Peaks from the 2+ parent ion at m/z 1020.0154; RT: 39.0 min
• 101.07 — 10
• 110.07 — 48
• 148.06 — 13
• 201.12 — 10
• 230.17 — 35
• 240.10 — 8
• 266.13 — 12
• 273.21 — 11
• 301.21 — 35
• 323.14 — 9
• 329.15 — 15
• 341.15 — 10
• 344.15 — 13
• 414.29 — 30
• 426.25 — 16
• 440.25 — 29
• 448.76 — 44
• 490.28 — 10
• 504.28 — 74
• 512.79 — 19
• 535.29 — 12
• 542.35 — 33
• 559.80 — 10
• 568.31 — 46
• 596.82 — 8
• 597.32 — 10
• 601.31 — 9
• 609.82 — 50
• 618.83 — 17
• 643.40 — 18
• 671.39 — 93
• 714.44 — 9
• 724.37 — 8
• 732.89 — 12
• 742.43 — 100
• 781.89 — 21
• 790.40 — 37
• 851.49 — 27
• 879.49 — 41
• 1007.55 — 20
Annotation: y1 148.06; b1 301.21; b2 414.29; b3 542.35; b4 671.39; b5 742.43; b6 879.49; b7 1007.55; b8^2 568.31; b9^2 618.83; b11^2 732.89; b12^2 790.40; y3-H2O 329.15; b8-NH3^2 559.80; b9-H2O^2 609.82; b11-NH3^2 724.37; b12-NH3^2 781.89; a1 273.21; a4 643.40; a5 714.44; a6 851.49; int HQ 266.13; int LDD 344.15; immonium Q 101.07; immonium H 110.07; tag ion 230.17
Shortlist:
- (+229.16)-ALQEAHQQTLDDLQAE - 0.99
Molecular formula: C83[13C]4H140N23[15N]O32 | Monoisotopic mass: 2038.0170 Da | Mass error: -0.4 ppm | Bond coverage: 12 of 15 | Neutral mass: 2038.016 Da | Specificity: one end was not made by the enzyme | Residues the ladder does not order: L10-D11, L13-A15

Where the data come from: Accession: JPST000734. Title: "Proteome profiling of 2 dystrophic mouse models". Biological source: Mus musculus. For digestion, trypsin was used. The spectra come from Q Exactive, and fragmentation was by HCD.